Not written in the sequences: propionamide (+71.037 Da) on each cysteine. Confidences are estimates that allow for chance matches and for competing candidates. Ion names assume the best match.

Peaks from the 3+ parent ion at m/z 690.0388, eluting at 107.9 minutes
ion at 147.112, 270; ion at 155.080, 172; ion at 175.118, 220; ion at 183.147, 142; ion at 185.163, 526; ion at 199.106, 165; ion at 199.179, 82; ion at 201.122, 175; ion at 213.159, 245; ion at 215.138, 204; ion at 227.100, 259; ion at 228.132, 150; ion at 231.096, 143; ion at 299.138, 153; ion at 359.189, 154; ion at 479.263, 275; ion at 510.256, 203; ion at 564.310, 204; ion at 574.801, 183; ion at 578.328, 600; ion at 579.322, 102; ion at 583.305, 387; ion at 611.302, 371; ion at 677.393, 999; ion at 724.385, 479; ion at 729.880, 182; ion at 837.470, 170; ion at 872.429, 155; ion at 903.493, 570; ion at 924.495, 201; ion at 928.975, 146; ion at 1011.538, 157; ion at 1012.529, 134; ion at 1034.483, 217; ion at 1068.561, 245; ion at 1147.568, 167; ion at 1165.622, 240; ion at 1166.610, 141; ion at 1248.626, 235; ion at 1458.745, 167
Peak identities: y1 (147.11), internal PG (155.08), internal PE-CO (199.11), a2 (199.18), internal SL (201.12), internal LT (215.14), internal PE (227.10), b4 (479.26), y4 (510.26), y11-NH3^2+ (574.80), b5 (578.33), y11^2+ (583.31), y5 (611.30), b6 (677.39), y6 (724.39), y7 (837.47), b8 (903.49), y8 (924.50), y9 (1011.54), y10 (1068.56), y11 (1165.62)
Best candidate: IIDHVVPEPGSSLLTSFEK, 0.99
Calculated monoisotopic mass: 2067.0888 Da
Share of listed intensity explained: 64%
Backbone bonds with an ion: 12 of 18
Source protein: Dihydropyrimidinase-related protein 1 (CRMP1, Q14194)
Residues: 104-122
Termini: one end was not made by the enzyme
Residues the ladder does not order: I1-H4, P7-E8, S16-E18

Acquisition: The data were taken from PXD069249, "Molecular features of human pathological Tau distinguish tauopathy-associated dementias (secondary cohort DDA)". In terms of species, the sample is from Homo sapiens. Sample conditions: material: brain tissue, Brodmann area 39; extract: sarkosyl-insoluble fraction; clinical group: corticobasal degeneration. Digestion of the proteins employed trypsin. Data were collected with HCD fragmentation on Q Exactive HF.